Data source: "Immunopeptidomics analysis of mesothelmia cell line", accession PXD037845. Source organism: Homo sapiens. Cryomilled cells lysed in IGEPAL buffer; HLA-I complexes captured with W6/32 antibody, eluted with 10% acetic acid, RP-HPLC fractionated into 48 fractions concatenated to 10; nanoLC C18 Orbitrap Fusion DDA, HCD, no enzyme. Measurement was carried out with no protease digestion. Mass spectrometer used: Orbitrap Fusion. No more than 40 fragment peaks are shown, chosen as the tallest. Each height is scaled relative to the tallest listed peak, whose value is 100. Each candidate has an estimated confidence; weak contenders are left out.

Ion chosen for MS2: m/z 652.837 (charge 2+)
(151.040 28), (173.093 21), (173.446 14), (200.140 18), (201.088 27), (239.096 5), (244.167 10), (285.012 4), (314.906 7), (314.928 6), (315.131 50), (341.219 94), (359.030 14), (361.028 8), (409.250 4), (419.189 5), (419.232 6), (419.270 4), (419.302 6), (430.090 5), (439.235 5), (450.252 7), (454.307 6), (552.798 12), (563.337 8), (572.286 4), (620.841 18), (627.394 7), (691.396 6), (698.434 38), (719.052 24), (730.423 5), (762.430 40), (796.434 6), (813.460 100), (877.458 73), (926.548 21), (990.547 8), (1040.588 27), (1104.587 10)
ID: AENIDAQLKRM[+15.9949] - confident, 99%
PTMs: oxidation on M11
Calculated mass: 1303.6554 Da
Intensity explained: 63%
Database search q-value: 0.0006
Source protein: Nuclear pore glycoprotein p62 (NUP62, P37198)
Taxon: Homo sapiens
Measured neutral mass: 1303.659 Da
Explained peaks: y3 450.252, y4 563.337, y5 691.396, y6 762.430, y7 877.458, y7 2+ 439.235, y8 990.547, y9 1104.587, y9 2+ 552.798, b2 201.088, b3 315.131, y5-CH4SO 627.394, y6-CH4SO 698.434, y7-CH4SO 813.460, y8-CH4SO 926.548, y9-CH4SO 1040.588, a2 173.093, p-CH4SO 2+ 620.841